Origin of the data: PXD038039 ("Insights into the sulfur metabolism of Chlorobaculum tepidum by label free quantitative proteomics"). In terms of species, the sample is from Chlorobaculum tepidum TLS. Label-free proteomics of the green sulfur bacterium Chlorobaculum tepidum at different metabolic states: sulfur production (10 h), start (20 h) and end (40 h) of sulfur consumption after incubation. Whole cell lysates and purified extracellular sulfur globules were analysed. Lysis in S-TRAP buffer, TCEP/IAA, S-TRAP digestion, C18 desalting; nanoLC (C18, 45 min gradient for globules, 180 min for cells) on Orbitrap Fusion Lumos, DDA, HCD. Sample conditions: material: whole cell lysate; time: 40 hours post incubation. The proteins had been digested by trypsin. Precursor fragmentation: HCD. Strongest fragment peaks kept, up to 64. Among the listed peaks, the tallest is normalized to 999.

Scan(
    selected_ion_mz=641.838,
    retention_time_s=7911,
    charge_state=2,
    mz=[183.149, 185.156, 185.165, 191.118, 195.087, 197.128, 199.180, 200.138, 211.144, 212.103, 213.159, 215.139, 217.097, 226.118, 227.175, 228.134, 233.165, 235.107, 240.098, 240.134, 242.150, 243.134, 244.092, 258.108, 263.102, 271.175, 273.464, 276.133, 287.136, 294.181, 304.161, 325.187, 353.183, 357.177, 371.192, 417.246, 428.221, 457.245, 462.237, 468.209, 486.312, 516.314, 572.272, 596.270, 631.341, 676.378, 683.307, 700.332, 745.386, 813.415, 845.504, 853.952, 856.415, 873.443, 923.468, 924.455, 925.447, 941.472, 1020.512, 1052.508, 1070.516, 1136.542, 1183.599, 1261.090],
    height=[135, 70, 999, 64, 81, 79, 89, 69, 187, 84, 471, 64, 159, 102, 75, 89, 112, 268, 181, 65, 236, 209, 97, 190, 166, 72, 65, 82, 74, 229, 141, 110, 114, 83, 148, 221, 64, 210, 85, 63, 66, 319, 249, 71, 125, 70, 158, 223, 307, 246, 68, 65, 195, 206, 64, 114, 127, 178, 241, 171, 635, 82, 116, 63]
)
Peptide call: VLEQLQDYFK (almost certain)
PTMs: none | Chemical formula: C60H91N13O18 | Bonds covered: 8 of 9 | Source protein: DNA 3'-5' helicase (uvrD, Q8KFI3) | Protein positions: 217-226 | Organism: Chlorobaculum tepidum | Measured neutral mass: 1281.661 Da | Residues whose order the peaks leave open: F9-K10
Fragment annotation: [(294.181, "y(2)"), (457.245, "y(3)"), (572.272, "y(4)"), (700.332, "y(5)"), (813.415, "y(6)"), (941.472, "y(7)"), (1070.516, "y(8)"), (1183.599, "y(9)"), (213.159, "b(2)"), (683.307, "y(5)-NH3"), (923.468, "y(7)-H2O"), (924.455, "y(7)-NH3"), (462.237, "y(7)-H2O++"), (1052.508, "y(8)-H2O"), (185.165, "a(2)"), (215.139, "int LE-CO"), (240.098, "int EQ-H2O"), (242.150, "int QL"), (243.134, "int LE"), (244.092, "int QD"), (258.108, "int EQ"), (353.183, "int LEQ-H2O"), (357.177, "int LQD"), (371.192, "int LEQ")]